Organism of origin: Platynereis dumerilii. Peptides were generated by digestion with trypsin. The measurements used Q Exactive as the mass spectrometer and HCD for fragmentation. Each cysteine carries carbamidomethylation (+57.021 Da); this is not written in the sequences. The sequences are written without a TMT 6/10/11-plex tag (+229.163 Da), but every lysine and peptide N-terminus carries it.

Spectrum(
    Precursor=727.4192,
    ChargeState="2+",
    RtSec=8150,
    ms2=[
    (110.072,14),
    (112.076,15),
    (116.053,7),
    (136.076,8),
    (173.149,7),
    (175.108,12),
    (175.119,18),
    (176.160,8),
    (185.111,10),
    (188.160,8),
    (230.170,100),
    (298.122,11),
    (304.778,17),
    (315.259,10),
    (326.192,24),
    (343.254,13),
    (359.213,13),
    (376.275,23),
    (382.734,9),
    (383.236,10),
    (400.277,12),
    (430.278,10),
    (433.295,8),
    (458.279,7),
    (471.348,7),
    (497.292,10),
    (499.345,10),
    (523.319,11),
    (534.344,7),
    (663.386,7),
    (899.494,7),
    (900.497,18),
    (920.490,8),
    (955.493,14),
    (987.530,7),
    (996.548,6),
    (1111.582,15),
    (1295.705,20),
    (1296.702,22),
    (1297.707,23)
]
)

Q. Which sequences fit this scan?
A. IGVYEETGK (99%)

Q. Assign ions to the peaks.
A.
| m/z | ion |
|---|---|
| 136.076 | imm Y |
| 230.170 | intact tag |
| 315.259 | a1 |
| 343.254 | b1 |
| 376.275 | y1 |
| 400.277 | b2 |
| 433.295 | y2 |
| 471.348 | a3 |
| 499.345 | b3 |
| 534.344 | y3 |
| 663.386 | y4 |
| 920.490 | b6 |
| 955.493 | y6 |
| 1111.582 | y8 |